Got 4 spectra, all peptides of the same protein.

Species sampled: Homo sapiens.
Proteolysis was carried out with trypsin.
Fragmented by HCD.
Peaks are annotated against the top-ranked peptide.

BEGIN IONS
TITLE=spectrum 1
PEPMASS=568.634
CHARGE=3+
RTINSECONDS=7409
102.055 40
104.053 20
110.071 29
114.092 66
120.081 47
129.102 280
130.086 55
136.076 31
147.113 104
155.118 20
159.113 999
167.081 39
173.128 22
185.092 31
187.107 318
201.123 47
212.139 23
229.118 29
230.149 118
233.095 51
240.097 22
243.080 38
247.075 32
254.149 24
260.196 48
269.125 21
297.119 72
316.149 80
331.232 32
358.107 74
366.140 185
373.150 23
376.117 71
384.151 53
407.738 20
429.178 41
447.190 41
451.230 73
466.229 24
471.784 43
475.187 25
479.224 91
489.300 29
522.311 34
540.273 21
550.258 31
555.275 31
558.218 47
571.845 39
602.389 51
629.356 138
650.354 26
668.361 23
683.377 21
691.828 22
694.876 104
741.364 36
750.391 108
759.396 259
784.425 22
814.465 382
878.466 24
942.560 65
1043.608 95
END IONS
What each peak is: 147.113: y1 | 260.196: y2 | 331.232: y3 | 489.300: y5 | 602.389: y6 | 814.465: y8 | 407.738: y8²⁺ | 942.560: y9 | 471.784: y9²⁺ | 1043.608: y10 | 522.311: y10²⁺ | 571.845: y11²⁺ | 629.356: y12²⁺ | 694.876: y13²⁺ | 759.396: y14²⁺ | 187.107: b2 | 316.149: b3 | 447.190: b4 | 129.102: y1-H2O | 130.086: y1-NH3 | 750.391: y14-H2O²⁺ | 429.178: b4-H2O | 159.113: a2 | 173.128: internal VT-CO | 201.123: internal VT | 212.139: internal TK-H2O | 229.118: internal VE | 230.149: internal TK | 247.075: internal MD | 358.107: internal EMD-H2O | 376.117: internal EMD | 475.187: internal VEMD | 555.275: internal PDLSAA | 102.055: immonium E | 104.053: immonium M
Potential peptides:
1) SVEMDVTKPDLSAALK (99%)

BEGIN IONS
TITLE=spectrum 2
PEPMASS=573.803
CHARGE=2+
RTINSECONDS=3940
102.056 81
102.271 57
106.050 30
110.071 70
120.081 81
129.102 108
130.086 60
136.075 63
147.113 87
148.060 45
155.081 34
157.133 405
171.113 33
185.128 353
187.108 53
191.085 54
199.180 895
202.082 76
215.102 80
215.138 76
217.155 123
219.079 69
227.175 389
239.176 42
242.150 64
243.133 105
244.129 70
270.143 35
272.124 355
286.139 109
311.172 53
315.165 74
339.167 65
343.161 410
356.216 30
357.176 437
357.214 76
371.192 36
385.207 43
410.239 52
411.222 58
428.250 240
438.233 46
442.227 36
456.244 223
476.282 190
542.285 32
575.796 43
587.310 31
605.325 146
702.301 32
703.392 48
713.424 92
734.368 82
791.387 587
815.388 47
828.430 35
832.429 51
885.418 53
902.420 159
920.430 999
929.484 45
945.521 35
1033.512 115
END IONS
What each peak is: 106.050: y1 | 476.282: y4 | 605.325: y5 | 734.368: y6 | 791.387: y7 | 920.430: y8 | 1033.512: y9 | 227.175: b2 | 356.216: b3 | 542.285: b5 | 587.310: y5-H2O | 902.420: y8-H2O | 199.180: a2 | 215.138: internal LE-CO | 243.133: internal LE | 102.056: immonium E
Potential peptides:
1) LLEGEETRLS (99%)

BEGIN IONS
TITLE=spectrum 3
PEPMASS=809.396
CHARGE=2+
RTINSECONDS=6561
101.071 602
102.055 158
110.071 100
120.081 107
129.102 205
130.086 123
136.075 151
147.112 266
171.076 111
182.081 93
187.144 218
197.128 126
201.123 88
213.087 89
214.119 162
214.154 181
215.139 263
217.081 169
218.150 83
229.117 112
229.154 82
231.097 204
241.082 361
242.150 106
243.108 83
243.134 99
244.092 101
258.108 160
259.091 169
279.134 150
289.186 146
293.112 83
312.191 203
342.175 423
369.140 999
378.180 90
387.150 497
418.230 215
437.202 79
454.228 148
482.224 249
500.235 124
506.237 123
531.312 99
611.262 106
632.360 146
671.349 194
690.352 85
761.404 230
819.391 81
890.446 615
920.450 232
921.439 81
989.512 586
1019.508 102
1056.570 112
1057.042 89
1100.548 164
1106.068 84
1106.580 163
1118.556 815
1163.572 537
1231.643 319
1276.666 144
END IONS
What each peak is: 147.112: y1 | 218.150: y2 | 289.186: y3 | 418.230: y4 | 531.312: y5 | 632.360: y6 | 761.404: y7 | 890.446: y8 | 989.512: y9 | 1118.556: y10 | 1231.643: y11 | 259.091: b2 | 387.150: b3 | 500.235: b4 | 129.102: y1-H2O | 130.086: y1-NH3 | 201.123: y2-NH3 | 1100.548: y10-H2O | 671.349: y12-H2O²⁺ | 241.082: b2-H2O | 369.140: b3-H2O | 482.224: b4-H2O | 611.262: b5-H2O | 102.055: a1 | 231.097: a2 | 187.144: internal TI-CO | 197.128: internal TI-H2O | 214.154: internal QI-CO | 215.139: internal TI | 229.117: internal EV | 242.150: internal QI | 243.134: internal IE | 258.108: internal EQ | 101.071: immonium Q
Potential peptides:
1) EEQIEVEETIEAAK (99%)

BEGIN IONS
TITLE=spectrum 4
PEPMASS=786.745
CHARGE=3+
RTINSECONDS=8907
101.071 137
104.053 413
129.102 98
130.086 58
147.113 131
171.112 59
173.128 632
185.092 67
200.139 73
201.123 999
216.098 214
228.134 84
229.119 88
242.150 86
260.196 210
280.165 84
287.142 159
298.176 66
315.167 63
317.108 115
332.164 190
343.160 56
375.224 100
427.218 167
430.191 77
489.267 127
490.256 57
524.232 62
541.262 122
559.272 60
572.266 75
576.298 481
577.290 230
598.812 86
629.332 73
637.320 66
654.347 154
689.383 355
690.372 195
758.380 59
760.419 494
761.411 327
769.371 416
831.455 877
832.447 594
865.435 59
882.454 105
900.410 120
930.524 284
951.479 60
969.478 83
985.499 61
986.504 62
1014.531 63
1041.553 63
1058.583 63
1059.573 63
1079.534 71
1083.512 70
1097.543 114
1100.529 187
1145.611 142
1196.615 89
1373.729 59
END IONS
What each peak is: 147.113: y1 | 260.196: y2 | 375.224: y3 | 489.267: y4 | 576.298: y5 | 689.383: y6 | 760.419: y7 | 831.455: y8 | 930.524: y9 | 1058.583: y10 | 1145.611: y11 | 1373.729: y13 | 201.123: b2 | 332.164: b3 | 629.332: b6 | 758.380: b7 | 985.499: b9 | 1100.529: b10 | 129.102: y1-H2O | 130.086: y1-NH3 | 559.272: y5-NH3 | 1041.553: y10-NH3 | 173.128: a2 | 171.112: internal VA | 185.092: internal PS | 200.139: internal NL-CO | 216.098: internal SQ | 228.134: internal NL | 229.119: internal LD | 242.150: internal VAA | 280.165: internal PSL-H2O | 298.176: internal PSL | 315.167: internal SQV | 317.108: internal SND | 343.160: internal NLD | 427.218: internal PSLE | 430.191: internal ISND | 541.262: internal PSLEN | 654.347: internal PSLENL | 101.071: immonium Q | 104.053: immonium M | 986.504: b9 iso1
Potential peptides:
1) SLMPSLENLDLSQVAAISNDLK (99%)

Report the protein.
Neurofilament light polypeptide (NEFL, P07196).

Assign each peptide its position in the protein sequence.
SLMPSLENLDLSQVAAISNDLK (63-84), SVEMDVTKPDLSAALK (244-259), LLEGEETRLS (392-401), EEQIEVEETIEAAK (449-462).

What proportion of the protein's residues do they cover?
11%, that is 62 of 543 residues.